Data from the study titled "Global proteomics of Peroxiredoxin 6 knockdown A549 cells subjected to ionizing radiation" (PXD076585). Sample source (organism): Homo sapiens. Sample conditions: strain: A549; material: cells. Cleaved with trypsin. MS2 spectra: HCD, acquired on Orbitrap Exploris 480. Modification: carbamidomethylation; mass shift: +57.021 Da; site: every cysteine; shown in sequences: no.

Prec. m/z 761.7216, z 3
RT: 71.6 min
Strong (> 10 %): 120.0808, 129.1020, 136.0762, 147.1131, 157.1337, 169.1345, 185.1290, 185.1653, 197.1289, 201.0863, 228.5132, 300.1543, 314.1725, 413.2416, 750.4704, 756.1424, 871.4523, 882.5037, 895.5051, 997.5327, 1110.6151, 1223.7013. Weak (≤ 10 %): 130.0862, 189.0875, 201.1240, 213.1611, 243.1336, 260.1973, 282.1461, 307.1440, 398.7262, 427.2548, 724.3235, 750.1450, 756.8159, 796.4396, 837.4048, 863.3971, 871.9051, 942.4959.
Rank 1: AIELLQEFSDQHPENAAEIK with an M+1 precursor
Assignment confidence: fairly confident
PTMs: none | Chemical formula: C100H156N26O35 | Theoretical neutral mass: 2281.1226 Da | Intensity explained: 24% | Backbone bonds with an ion: 7 of 19 | Neutral mass: 2282.143 Da (M+1 peak) | Residues whose order the peaks leave open: A1-I2, Q6-H12, P13-E18
Peak assignments:
120.08,immonium F
157.13,a(2)
147.11,y(1)
129.10,y(1)-H2O
871.45,y(8)
314.17,b(3)
185.13,b(2)
130.09,y(1)-NH3
427.25,b(4)
863.40,y(15)-NH3²⁺
871.91,y(15)²⁺
260.20,y(2)